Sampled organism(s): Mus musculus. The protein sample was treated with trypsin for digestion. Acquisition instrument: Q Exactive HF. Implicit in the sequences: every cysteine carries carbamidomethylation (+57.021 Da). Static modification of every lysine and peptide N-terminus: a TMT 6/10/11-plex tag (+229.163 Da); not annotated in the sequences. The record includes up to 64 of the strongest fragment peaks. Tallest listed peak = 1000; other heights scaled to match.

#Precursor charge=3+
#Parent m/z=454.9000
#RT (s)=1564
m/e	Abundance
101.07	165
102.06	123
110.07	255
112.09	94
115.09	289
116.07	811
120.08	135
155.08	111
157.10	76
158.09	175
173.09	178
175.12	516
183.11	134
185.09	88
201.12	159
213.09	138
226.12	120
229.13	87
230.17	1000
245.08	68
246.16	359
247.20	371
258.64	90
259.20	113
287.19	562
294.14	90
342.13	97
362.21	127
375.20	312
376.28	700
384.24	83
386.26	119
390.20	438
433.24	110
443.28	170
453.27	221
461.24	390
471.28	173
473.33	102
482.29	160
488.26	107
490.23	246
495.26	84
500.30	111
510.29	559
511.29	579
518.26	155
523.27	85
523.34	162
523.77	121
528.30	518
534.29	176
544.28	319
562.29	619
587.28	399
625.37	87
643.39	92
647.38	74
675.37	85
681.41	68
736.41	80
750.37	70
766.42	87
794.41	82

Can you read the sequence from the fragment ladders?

A precursor at m/z 454.9000 with charge 3+ means a neutral mass of 1361.678 Da.

Starting from water plus a proton (19.018), the y series reads from the C-terminus:
y1 175.12: +156.10 = R
y2 246.16: +71.04 = A
y3 375.20: +129.04 = E
y4 490.23: +115.03 = D
y5 587.28: +97.05 = P
Spacing between the final y ion and MH+: 775.41 = residues left unassigned

The b series goes from the N-terminus, and its starting value is a proton (1.007):
b1 390.20: +389.19 = C(+57.02) with the terminal +229.16
b2 461.24: +71.04 = A
b3 562.29: +101.05 = T
b4 675.37: +113.08 = L/I

From b 675.37, y 587.28 and the neutral mass: 101.04 = T

The matched peptide reads CATITPDEAR and has a calculated mass of 1361.681 Da. Telling L from I takes more than these masses.

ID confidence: very likely, 90%
Marked peaks: 102.06 = immonium E; 112.09 = immonium R-NH3; 158.09 = y1-NH3+; 175.12 = y1+; 229.13 = y2-NH3+; 230.17 = tag ion; 246.16 = y2+; 294.14 = y5++; 342.13 = int PDE; 362.21 = a1+; 375.20 = y3+; 390.20 = b1+; 433.24 = a2+; 461.24 = b2+; 490.23 = y4+; 534.29 = a3+; 544.28 = b3-H2O+; 562.29 = b3+; 587.28 = y5+; 647.38 = a4+; 675.37 = b4+